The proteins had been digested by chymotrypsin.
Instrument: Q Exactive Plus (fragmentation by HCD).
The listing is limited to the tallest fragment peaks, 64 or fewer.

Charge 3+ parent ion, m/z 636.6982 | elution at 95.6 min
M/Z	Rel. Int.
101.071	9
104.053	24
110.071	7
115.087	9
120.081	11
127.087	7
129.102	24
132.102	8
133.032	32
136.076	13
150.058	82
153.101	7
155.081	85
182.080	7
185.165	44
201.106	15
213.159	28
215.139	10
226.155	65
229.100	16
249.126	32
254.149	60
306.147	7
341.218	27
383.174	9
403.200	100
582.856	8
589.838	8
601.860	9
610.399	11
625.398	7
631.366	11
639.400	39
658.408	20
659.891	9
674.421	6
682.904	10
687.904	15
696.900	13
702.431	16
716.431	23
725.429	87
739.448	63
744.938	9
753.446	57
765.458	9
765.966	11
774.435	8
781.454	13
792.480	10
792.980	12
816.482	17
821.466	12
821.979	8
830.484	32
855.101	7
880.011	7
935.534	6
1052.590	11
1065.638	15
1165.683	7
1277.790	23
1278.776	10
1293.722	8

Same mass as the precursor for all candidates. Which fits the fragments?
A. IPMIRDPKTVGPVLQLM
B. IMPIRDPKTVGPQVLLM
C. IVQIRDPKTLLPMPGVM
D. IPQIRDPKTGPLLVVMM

Option: C; peptide: IVQIRDPKTLLPMPGVM.

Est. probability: 99%
Annotation: y_1 at 150.058, y_2 at 249.126, y_3 at 306.147, y_4 at 403.200, b_2 at 213.159, b_3 at 341.218, b_5 at 610.399, b_6 at 725.429, b_10 2+ at 582.856, b_11 at 1277.790, b_11 2+ at 639.400, b_13 2+ at 753.446, b_15 2+ at 830.484, b_16 2+ at 880.011, b_13-NH3 2+ at 744.938, a_2 at 185.165, internal-PG-CO at 127.087, internal-PG at 155.081, internal-PM-CO at 201.106, internal-TL at 215.139, internal-PK at 226.155, internal-PM at 229.100, internal-PGV at 254.149, internal-PMPG at 383.174, imm Q at 101.071, imm M at 104.053